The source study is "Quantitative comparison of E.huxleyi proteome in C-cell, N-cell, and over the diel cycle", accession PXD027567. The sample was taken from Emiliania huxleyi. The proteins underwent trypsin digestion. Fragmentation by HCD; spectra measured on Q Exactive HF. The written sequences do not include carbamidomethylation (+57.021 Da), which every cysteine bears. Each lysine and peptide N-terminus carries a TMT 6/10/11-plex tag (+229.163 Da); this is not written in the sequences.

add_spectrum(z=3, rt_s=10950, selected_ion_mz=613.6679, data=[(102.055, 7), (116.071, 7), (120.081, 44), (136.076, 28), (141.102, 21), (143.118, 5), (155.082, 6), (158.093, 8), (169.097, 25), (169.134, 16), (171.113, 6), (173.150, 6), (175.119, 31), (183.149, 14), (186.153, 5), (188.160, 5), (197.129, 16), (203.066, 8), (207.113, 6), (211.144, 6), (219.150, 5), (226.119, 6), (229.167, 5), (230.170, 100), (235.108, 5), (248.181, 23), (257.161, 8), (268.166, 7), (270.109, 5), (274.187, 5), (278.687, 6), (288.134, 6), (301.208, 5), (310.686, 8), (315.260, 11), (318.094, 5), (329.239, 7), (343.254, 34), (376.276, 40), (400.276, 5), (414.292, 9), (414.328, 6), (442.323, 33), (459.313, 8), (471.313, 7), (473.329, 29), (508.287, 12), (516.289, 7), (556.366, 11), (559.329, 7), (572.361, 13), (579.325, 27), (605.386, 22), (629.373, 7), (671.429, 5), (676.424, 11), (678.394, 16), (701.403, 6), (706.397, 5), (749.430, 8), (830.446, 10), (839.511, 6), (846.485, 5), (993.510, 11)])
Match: LVYASDDPAVASFVR
Confidence: 0.99
PTMs: only the fixed ones | Elemental formula: C81[13C]4H132N19[15N]O25 | Monoisotopic mass: 1837.9777 Da | Explained intensity: 51% | Protein: Uncharacterized protein (EHUX00137_LOCUS30714, A0A7S3T1L3)
Interpreted peaks:
230.170 → intact tag
120.081 → imm(F)
343.254 → b1
442.323 → b2
175.119 → y1
136.076 → imm(Y)
579.325 → y5
605.386 → b3
678.394 → y6
508.287 → y4
993.510 → b7
676.424 → b4
315.260 → a1
158.093 → y1-NH3
749.430 → y7
257.161 → y2-NH3
268.166 → PAV internal
414.328 → a2
318.094 → SDD internal
274.187 → y2
846.485 → y8